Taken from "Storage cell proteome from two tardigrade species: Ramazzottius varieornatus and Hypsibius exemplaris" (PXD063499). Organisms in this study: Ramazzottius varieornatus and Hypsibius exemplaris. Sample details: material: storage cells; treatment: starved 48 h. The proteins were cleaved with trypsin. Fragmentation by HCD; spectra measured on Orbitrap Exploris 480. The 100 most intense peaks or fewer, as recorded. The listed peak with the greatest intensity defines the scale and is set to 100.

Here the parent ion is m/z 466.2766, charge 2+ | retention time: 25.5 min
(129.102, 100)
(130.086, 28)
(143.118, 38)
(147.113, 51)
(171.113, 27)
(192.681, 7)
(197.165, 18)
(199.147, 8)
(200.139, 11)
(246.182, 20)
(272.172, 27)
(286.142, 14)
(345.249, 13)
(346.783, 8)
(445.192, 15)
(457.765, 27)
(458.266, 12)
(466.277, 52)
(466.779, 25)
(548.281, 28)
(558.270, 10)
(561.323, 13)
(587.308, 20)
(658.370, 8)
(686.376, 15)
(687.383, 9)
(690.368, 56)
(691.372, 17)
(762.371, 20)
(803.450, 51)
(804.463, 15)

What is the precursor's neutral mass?
In daltons, 930.539, from (m/z − 1.00728) × 2.

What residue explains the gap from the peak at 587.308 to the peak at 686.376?
Between the peaks lies a gap of 99.068, matching valine (V), for which the residue mass is 99.068.

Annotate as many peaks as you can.
y1-H2O at 129.10, y1-NH3 at 130.09, y1 at 147.11, y2 at 246.18, y3 at 345.25, int ETDV at 445.19, precursor-NH3^2 at 457.77, precursor-NH3^2 13C at 458.27, precursor^2 at 466.28, precursor^2 13C at 466.78, y5 at 561.32, b5 at 587.31, b6 at 686.38, b6 13C at 687.38, y6 at 690.37, y6 13C at 691.37, y7 at 803.45

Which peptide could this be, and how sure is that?
KIETDVVK, probability 0.99